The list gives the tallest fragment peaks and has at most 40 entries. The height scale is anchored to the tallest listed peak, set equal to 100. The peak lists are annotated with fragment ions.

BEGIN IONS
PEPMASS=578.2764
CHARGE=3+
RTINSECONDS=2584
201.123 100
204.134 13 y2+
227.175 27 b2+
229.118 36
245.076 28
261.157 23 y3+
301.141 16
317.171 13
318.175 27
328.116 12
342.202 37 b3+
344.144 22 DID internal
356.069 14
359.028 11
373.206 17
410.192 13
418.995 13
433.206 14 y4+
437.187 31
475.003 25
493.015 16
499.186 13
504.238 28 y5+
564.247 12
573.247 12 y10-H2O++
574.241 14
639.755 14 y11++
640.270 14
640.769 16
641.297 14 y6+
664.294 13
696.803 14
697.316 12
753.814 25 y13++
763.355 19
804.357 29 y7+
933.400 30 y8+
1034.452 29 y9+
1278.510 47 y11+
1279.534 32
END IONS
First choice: LLDIDETEYHAD[+57.0215]GGK 40% or LLDIDETEYHADGGK[+57.0215] 30%

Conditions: The sample comes from Homo sapiens. HEK293T cells stably expressing HER2, HA-tagged CB2R, or both, and wild-type cells, were used in co-immunoprecipitation proteomics to find proteins that interact with each receptor alone or with the HER2-CB2R heterodimer. The work belongs to a study of how CB2R loss drives trastuzumab resistance in HER2+ breast cancer. Recorded for this sample: strain: HEK293T; material: cells; genotype: HER2 and HA-CB2R overexpression. The proteins underwent trypsin digestion. Peptides were fragmented with HCD and the spectra were recorded on Q Exactive.